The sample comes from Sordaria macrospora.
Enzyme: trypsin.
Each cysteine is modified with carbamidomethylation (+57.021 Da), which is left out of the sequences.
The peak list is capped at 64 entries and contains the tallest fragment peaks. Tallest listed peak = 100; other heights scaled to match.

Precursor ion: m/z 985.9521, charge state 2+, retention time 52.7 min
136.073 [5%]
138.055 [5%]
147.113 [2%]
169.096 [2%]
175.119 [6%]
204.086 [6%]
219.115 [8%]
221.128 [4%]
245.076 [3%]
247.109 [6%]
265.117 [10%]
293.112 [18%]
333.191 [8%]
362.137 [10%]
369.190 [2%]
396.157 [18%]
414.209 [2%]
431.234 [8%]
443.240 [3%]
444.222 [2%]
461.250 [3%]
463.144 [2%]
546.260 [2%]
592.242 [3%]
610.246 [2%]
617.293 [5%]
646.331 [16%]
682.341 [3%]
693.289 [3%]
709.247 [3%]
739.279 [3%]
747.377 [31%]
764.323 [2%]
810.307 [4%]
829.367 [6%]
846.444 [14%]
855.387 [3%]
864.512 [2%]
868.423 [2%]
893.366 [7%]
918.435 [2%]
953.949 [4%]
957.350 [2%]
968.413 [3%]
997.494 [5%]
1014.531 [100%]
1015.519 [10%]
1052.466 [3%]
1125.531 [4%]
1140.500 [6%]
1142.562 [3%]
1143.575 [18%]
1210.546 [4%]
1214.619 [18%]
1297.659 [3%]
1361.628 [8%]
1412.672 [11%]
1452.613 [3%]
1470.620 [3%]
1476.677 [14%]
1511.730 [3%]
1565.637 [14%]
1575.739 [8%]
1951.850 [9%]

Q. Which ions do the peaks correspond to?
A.
| m/z | ion |
|---|---|
| 147.113 | y1 |
| 333.191 | y2 |
| 461.250 | y3 |
| 646.331 | y5 |
| 747.377 | y6 |
| 846.444 | y7 |
| 1014.531 | y9 |
| 1143.575 | y10 |
| 1214.619 | y11 |
| 1361.628 | y12 |
| 1476.677 | y13 |
| 1575.739 | y14 |
| 396.157 | b3 |
| 610.246 | b5 |
| 443.240 | y3-H2O |
| 444.222 | y3-NH3 |
| 997.494 | y9-NH3 |
| 1412.672 | y13-CH4SO |
| 592.242 | b5-H2O |
| 693.289 | b6-CH4SO |
| 739.279 | b6-H2O |
| 764.323 | b7-CH4SO |
| 810.307 | b7-H2O |
| 893.366 | b8-CH4SO |
| 221.128 | a2 |
| 953.949 | parent-CH4SO²⁺ |
| 169.096 | int PA |
| 219.115 | int M[Oxidation]V-CO |
| 247.109 | int M[Oxidation]V |
| 362.137 | int M[Oxidation]VD |
| 463.144 | int DM[Oxidation]AE |

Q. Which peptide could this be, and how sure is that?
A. TFM[Oxidation]VDM[Oxidation]AEPAVTGQQWK - 0.99

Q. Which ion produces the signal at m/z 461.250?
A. The peak at m/z 461.250 comes from y3, that is, the last 3 residues (QWK), charge 1+.

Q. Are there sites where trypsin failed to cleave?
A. No.